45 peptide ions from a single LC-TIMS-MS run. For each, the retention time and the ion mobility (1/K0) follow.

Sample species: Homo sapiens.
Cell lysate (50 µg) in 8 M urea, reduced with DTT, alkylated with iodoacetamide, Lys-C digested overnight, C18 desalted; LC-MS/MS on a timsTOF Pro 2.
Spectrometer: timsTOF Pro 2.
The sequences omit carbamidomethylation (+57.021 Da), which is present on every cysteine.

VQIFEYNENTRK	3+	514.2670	25.7	0.795
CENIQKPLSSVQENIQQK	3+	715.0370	26.1	0.897
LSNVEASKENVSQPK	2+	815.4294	17.0	1.093
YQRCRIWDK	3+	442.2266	18.1	0.711
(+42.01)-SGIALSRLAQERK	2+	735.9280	28.7	1.056
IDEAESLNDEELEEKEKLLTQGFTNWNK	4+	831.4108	40.4	1.019
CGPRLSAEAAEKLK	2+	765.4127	21.4	1.048
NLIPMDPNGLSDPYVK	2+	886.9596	39.1	1.100
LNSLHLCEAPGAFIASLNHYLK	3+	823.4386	44.4	1.103
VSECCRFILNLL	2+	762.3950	46.8	1.023
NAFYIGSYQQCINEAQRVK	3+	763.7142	32.7	0.983
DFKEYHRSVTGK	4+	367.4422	16.0	0.708
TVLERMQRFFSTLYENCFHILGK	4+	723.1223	51.2	0.921
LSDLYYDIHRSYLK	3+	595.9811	30.5	0.854
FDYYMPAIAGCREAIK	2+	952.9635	34.7	1.221
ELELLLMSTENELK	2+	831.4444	45.1	1.142
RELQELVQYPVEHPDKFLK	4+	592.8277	32.3	0.875
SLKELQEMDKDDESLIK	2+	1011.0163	29.8	1.174
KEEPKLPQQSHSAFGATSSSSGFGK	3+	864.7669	22.3	0.963
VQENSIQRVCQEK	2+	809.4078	17.9	1.066
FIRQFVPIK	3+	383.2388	29.3	0.740
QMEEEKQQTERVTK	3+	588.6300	13.9	0.812
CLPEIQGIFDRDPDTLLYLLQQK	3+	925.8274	51.3	1.025
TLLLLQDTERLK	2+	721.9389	34.9	1.062
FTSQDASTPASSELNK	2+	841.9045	22.2	1.046
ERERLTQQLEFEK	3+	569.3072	26.9	0.833
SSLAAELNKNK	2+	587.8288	20.0	0.948
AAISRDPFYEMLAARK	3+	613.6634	33.7	0.876
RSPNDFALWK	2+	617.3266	30.4	0.896
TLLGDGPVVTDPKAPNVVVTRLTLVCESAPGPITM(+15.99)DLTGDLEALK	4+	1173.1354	47.9	1.031
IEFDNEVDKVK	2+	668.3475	25.6	0.992
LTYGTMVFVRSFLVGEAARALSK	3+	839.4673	48.6	1.089
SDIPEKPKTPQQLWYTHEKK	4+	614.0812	23.0	0.892
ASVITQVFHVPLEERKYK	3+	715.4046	32.4	0.977
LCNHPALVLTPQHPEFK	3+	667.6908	28.4	0.982
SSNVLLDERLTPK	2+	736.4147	28.3	1.042
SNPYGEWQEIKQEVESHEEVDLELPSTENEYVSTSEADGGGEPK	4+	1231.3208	42.9	0.967
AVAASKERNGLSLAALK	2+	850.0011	24.7	1.107
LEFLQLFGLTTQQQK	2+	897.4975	50.1	1.116
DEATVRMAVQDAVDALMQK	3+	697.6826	50.0	0.951
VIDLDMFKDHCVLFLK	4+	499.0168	42.5	0.841
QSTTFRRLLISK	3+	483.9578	24.6	0.778
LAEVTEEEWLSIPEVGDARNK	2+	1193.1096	39.2	1.268
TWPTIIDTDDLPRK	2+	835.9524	35.4	1.113
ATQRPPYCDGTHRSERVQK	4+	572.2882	13.1	0.819